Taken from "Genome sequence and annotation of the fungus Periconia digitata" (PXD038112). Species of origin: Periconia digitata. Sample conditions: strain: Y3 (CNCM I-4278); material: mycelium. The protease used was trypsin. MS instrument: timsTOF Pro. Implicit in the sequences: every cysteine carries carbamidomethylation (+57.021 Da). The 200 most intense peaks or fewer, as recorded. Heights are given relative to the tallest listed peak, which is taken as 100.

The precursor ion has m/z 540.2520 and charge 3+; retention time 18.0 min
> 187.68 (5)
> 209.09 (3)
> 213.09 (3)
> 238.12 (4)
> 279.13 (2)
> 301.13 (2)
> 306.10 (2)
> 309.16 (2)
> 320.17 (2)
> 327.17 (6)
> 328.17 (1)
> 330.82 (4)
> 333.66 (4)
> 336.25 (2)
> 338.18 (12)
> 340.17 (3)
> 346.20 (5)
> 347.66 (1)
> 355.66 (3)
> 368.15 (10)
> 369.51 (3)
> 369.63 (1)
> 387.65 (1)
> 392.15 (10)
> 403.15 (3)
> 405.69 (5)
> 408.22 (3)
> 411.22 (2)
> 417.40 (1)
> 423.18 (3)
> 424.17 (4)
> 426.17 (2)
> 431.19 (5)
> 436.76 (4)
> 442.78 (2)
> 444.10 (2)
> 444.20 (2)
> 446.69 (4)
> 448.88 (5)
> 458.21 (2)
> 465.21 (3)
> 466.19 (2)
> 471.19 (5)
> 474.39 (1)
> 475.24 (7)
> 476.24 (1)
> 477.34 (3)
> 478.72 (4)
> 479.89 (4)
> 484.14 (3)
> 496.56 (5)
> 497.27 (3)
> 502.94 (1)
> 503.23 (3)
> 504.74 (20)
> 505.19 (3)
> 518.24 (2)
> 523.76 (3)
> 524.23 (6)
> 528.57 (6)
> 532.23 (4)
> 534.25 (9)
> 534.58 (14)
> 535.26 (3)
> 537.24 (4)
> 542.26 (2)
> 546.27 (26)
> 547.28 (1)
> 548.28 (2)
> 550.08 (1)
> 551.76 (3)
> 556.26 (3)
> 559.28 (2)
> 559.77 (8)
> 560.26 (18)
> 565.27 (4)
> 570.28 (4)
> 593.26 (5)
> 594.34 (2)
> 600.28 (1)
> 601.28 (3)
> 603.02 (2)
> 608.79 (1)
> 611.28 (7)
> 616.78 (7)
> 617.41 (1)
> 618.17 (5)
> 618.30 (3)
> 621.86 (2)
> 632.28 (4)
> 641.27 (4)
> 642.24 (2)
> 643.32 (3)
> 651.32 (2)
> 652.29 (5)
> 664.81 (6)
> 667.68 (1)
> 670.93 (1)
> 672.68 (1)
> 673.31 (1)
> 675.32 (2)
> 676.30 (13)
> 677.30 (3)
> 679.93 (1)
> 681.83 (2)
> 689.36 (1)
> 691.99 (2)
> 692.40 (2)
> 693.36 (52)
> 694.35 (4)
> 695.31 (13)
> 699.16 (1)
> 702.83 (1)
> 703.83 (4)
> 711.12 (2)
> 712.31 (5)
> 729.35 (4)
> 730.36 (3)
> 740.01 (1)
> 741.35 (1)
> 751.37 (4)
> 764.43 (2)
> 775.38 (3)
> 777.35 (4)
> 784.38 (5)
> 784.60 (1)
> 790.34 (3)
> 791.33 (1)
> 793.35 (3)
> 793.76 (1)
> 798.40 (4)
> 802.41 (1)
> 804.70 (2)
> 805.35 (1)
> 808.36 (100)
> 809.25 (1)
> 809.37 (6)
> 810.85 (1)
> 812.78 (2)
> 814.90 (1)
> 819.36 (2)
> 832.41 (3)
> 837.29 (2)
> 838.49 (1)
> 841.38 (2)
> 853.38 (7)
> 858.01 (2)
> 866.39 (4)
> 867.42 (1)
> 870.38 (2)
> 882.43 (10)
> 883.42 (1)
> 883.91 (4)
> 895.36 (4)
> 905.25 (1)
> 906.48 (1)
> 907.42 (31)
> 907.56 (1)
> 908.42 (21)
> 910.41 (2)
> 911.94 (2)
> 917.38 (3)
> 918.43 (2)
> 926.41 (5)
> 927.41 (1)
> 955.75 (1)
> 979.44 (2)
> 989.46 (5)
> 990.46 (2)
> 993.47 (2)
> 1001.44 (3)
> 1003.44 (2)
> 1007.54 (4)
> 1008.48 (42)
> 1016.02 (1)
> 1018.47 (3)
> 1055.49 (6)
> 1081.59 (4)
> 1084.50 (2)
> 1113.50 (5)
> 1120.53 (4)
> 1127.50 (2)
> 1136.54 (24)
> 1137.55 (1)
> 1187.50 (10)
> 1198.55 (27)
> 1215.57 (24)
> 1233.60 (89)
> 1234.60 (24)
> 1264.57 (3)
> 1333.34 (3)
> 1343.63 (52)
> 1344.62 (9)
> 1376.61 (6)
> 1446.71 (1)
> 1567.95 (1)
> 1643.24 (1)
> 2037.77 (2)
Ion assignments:
338.18 → y2
475.24 → y3
238.12 → y3++
546.27 → y4
693.36 → y5
808.36 → y6
907.42 → y7
1008.48 → y8
504.74 → y8++
1136.54 → y9
1233.60 → y10
611.28 → b5
712.31 → b6
926.41 → b8
320.17 → y2-H2O
458.21 → y3-NH3
791.33 → y6-NH3
559.77 → y9-H2O++
560.26 → y9-NH3++
1215.57 → y10-H2O
608.79 → y10-NH3++
1343.63 → y11-H2O
368.15 → b3-H2O
465.21 → b4-H2O
466.19 → b4-NH3
593.26 → b5-H2O
1055.49 → b9-H2O
1127.50 → b10-NH3
1264.57 → b11-NH3
632.28 → b11-H2O++
534.25 → precursor-H2O+++
534.58 → precursor-NH3+++
327.17 → int PQT
328.17 → int PQT M+1
476.24 → y3 M+1
809.37 → y6 M+1
908.42 → y7 M+1
927.41 → b8 M+1
1137.55 → y9 M+1
1234.60 → y10 M+1
1344.62 → y11-H2O M+1
Putative peptide: QEQPQTVDFAHYR
P(correct): 0.99
Precursor error: -12.0 ppm
Termini: one end was not made by the enzyme